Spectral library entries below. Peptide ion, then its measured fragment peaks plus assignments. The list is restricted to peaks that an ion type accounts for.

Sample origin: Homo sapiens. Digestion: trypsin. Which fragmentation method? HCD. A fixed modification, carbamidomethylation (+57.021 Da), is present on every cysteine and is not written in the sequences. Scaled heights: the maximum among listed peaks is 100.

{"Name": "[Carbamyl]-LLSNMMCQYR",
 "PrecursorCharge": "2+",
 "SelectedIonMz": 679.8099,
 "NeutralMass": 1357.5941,
 "peaks": [
  {"Mz": 101.072, "rel_int": 10, "ann": "Imm-Q"},
  {"Mz": 104.054, "rel_int": 9, "ann": "Imm-M"},
  {"Mz": 129.103, "rel_int": 88, "ann": "a1"},
  {"Mz": 136.077, "rel_int": 24, "ann": "Imm-Y"},
  {"Mz": 157.098, "rel_int": 91, "ann": "b1"},
  {"Mz": 173.129, "rel_int": 9, "ann": "internal-LS-CO"},
  {"Mz": 175.120, "rel_int": 26, "ann": "y1"},
  {"Mz": 201.125, "rel_int": 21, "ann": "internal-LS"},
  {"Mz": 202.084, "rel_int": 15, "ann": "internal-SN"},
  {"Mz": 270.183, "rel_int": 50, "ann": "b2"},
  {"Mz": 338.184, "rel_int": 17, "ann": "y2"},
  {"Mz": 339.206, "rel_int": 12, "ann": "b3-H2O"},
  {"Mz": 357.215, "rel_int": 8, "ann": "b3"},
  {"Mz": 453.249, "rel_int": 11, "ann": "b4-H2O"},
  {"Mz": 466.245, "rel_int": 12, "ann": "y3"},
  {"Mz": 471.257, "rel_int": 7, "ann": "b4"},
  {"Mz": 602.301, "rel_int": 15, "ann": "b5"},
  {"Mz": 626.275, "rel_int": 50, "ann": "y4"},
  {"Mz": 757.314, "rel_int": 68, "ann": "y5"},
  {"Mz": 888.357, "rel_int": 43, "ann": "y6"},
  {"Mz": 985.370, "rel_int": 7, "ann": "y7-NH3"},
  {"Mz": 1002.402, "rel_int": 53, "ann": "y7"},
  {"Mz": 1072.409, "rel_int": 20, "ann": "y8-NH3"},
  {"Mz": 1089.434, "rel_int": 100, "ann": "y8"},
  {"Mz": 1185.488, "rel_int": 8, "ann": "y9-NH3"},
  {"Mz": 1202.520, "rel_int": 31, "ann": "y9"}
]}
Posterior probability: 99%

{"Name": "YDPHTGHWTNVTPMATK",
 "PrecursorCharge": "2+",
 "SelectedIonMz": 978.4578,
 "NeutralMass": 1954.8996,
 "peaks": [
  {"Mz": 129.103, "rel_int": 9, "ann": "y1-H2O"},
  {"Mz": 147.113, "rel_int": 9, "ann": "y1"},
  {"Mz": 235.120, "rel_int": 19, "ann": "internal-PH"},
  {"Mz": 248.161, "rel_int": 16, "ann": "y2"},
  {"Mz": 300.138, "rel_int": 8, "ann": "internal-PMA"},
  {"Mz": 319.198, "rel_int": 14, "ann": "y3"},
  {"Mz": 336.168, "rel_int": 6, "ann": "internal-PHT"},
  {"Mz": 401.185, "rel_int": 7, "ann": "internal-TPMA"},
  {"Mz": 530.248, "rel_int": 7, "ann": "internal-PHTGH"},
  {"Mz": 547.292, "rel_int": 53, "ann": "y5"},
  {"Mz": 648.339, "rel_int": 12, "ann": "y6"},
  {"Mz": 716.330, "rel_int": 8, "ann": "internal-PHTGHW"},
  {"Mz": 808.340, "rel_int": 6, "ann": "b7"},
  {"Mz": 830.409, "rel_int": 20, "ann": "y15-H2O(2+)"},
  {"Mz": 830.908, "rel_int": 26, "ann": "y15-H2O(2+)+i"},
  {"Mz": 839.413, "rel_int": 100, "ann": "y15(2+)"},
  {"Mz": 1148.581, "rel_int": 8, "ann": "y10"},
  {"Mz": 1342.655, "rel_int": 10, "ann": "y12"},
  {"Mz": 1409.623, "rel_int": 8, "ann": "b12"},
  {"Mz": 1443.701, "rel_int": 6, "ann": "y13"}
]}
Posterior probability: 99%

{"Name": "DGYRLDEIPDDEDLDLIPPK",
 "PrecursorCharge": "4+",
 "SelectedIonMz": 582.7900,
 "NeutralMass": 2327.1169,
 "peaks": [
  {"Mz": 129.103, "rel_int": 5, "ann": "y1-H2O"},
  {"Mz": 130.087, "rel_int": 3, "ann": "y1-NH3"},
  {"Mz": 136.076, "rel_int": 3, "ann": "Imm-Y"},
  {"Mz": 147.114, "rel_int": 8, "ann": "y1"},
  {"Mz": 185.093, "rel_int": 2, "ann": "internal-PD-CO"},
  {"Mz": 195.114, "rel_int": 4, "ann": "internal-PP"},
  {"Mz": 201.124, "rel_int": 6, "ann": "internal-LD-CO"},
  {"Mz": 213.088, "rel_int": 7, "ann": "internal-PD"},
  {"Mz": 226.156, "rel_int": 9, "ann": "y2-H2O"},
  {"Mz": 229.120, "rel_int": 6, "ann": "internal-LD"},
  {"Mz": 244.167, "rel_int": 33, "ann": "y2"},
  {"Mz": 245.078, "rel_int": 4, "ann": "internal-DE"},
  {"Mz": 323.209, "rel_int": 5, "ann": "y3-H2O"},
  {"Mz": 328.116, "rel_int": 16, "ann": "internal-PDD"},
  {"Mz": 341.220, "rel_int": 100, "ann": "y3"},
  {"Mz": 360.106, "rel_int": 3, "ann": "internal-DDE"},
  {"Mz": 454.305, "rel_int": 10, "ann": "y4"},
  {"Mz": 457.161, "rel_int": 6, "ann": "internal-PDDE"},
  {"Mz": 567.390, "rel_int": 4, "ann": "y5"},
  {"Mz": 572.187, "rel_int": 22, "ann": "internal-PDDED"},
  {"Mz": 605.309, "rel_int": 6, "ann": "b5"},
  {"Mz": 682.417, "rel_int": 9, "ann": "y6"},
  {"Mz": 685.271, "rel_int": 3, "ann": "internal-PDDEDL"},
  {"Mz": 720.335, "rel_int": 11, "ann": "b6"},
  {"Mz": 849.378, "rel_int": 32, "ann": "b7"},
  {"Mz": 934.464, "rel_int": 3, "ann": "a8"},
  {"Mz": 962.463, "rel_int": 28, "ann": "b8"}
]}
Posterior probability: 99%

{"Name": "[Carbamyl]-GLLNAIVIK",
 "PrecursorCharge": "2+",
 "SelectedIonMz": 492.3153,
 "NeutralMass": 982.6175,
 "peaks": [
  {"Mz": 147.112, "rel_int": 20, "ann": "y1"},
  {"Mz": 185.128, "rel_int": 4, "ann": "internal-AI"},
  {"Mz": 185.164, "rel_int": 5, "ann": "internal-IV-CO"},
  {"Mz": 186.087, "rel_int": 11, "ann": "internal-NA"},
  {"Mz": 186.123, "rel_int": 13, "ann": "a2"},
  {"Mz": 213.159, "rel_int": 6, "ann": "internal-IV"},
  {"Mz": 214.118, "rel_int": 65, "ann": "b2"},
  {"Mz": 228.133, "rel_int": 12, "ann": "internal-LN"},
  {"Mz": 242.185, "rel_int": 3, "ann": "y2-H2O"},
  {"Mz": 260.196, "rel_int": 25, "ann": "y2"},
  {"Mz": 284.196, "rel_int": 10, "ann": "internal-AIV"},
  {"Mz": 299.170, "rel_int": 54, "ann": "internal-LNA"},
  {"Mz": 299.206, "rel_int": 5, "ann": "a3"},
  {"Mz": 327.201, "rel_int": 12, "ann": "b3"},
  {"Mz": 359.264, "rel_int": 30, "ann": "y3"},
  {"Mz": 398.238, "rel_int": 36, "ann": "internal-NAIV"},
  {"Mz": 412.254, "rel_int": 12, "ann": "internal-LLNA"},
  {"Mz": 441.242, "rel_int": 5, "ann": "b4"},
  {"Mz": 472.347, "rel_int": 14, "ann": "y4"},
  {"Mz": 512.275, "rel_int": 16, "ann": "b5"},
  {"Mz": 543.384, "rel_int": 28, "ann": "y5"},
  {"Mz": 640.399, "rel_int": 9, "ann": "y6-NH3"},
  {"Mz": 657.427, "rel_int": 100, "ann": "y6"},
  {"Mz": 753.487, "rel_int": 6, "ann": "y7-NH3"},
  {"Mz": 770.510, "rel_int": 74, "ann": "y7"}
]}
Posterior probability: 99%